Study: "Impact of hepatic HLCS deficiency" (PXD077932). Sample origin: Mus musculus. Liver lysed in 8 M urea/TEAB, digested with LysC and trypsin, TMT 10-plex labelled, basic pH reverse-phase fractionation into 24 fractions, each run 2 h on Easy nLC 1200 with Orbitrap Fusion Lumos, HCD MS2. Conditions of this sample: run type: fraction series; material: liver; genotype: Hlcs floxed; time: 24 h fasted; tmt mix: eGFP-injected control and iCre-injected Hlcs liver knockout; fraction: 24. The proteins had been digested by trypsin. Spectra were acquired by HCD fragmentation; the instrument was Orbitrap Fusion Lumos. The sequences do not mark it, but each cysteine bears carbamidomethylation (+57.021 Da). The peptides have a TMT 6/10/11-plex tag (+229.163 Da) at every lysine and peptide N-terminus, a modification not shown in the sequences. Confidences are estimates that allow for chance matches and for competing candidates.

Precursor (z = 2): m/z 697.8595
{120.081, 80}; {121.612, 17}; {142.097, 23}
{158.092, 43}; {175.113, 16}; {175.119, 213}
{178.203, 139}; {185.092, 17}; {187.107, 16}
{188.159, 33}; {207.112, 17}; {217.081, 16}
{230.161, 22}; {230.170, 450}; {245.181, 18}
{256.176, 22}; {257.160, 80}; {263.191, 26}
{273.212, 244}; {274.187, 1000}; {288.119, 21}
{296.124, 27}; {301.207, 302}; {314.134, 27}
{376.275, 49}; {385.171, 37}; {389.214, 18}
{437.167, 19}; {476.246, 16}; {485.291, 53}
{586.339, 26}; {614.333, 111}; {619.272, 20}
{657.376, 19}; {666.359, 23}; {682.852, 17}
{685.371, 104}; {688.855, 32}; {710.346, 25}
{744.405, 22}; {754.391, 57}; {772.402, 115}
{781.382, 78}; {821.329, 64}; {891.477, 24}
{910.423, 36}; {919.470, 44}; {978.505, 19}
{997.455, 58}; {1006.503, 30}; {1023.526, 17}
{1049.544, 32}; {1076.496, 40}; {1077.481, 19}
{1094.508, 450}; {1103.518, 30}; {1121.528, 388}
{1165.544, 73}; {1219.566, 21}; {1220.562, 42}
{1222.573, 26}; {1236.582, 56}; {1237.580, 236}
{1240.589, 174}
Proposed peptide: APSEASFSDVR, secure, 99%
Modified residues: only the fixed ones
Theoretical neutral mass: 1393.7040 Da
Precursor error: +0.3 ppm
Backbone bonds with an ion: 10 of 10
From protein: Conserved oligomeric Golgi complex subunit 3 (Cog3, Q8CI04)
Neutral mass: 1393.704 Da
Peaks accounted for:
ion	m/z
imm. F	120.081
y1-NH3	158.092
y1	175.119
internal PS	185.092
internal SE	217.081
tag ion	230.170
y2-H2O	256.176
y2-NH3	257.160
a1	273.212
y2	274.187
internal SEA	288.119
internal PSE-H2O	296.124
b1	301.207
internal PSE	314.134
internal PSEA	385.171
y3	389.214
internal SFSD	437.167
y4	476.246
b3	485.291
a4	586.339
b4	614.333
internal PSEASF	619.272
a5	657.376
b5	685.371
p-H2O++	688.855
y6	710.346
a6	744.405
b6-H2O	754.391
b6	772.402
y7	781.382
a7	891.477
y8	910.423
b7	919.470
a8	978.505
y9	997.455
b8	1006.503
y10-H2O	1076.496
y10-NH3	1077.481
y10	1094.508
b9-H2O	1103.518
b9	1121.528